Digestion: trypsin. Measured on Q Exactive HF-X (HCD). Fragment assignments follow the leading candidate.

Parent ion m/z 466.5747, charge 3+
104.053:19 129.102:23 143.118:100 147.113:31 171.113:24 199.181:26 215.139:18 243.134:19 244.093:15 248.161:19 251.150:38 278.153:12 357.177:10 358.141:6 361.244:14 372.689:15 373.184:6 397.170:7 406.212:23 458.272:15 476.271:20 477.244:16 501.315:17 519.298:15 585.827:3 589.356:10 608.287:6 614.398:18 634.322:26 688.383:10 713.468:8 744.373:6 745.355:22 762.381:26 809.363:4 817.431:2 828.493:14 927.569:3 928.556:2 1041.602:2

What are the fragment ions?
251.150 -> b2+, 147.113 -> y1+, 129.102 -> y1-H2O+, 476.271 -> y4+, 104.053 -> immonium M, 248.161 -> y2+, 477.244 -> b4+, 361.244 -> y3+, 589.356 -> y5+, 608.287 -> b5+, 358.141 -> internal PEM, 809.363 -> b7+

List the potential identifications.
LHPEMSNLDLTK (99%)
Likely co-fragmented peptide: GLQDLGAMK (2+), giving 171.113 -> b2+, 278.153 -> y2+, 406.212 -> y4+, 519.298 -> y5+, 634.322 -> y6+, 762.381 -> y7+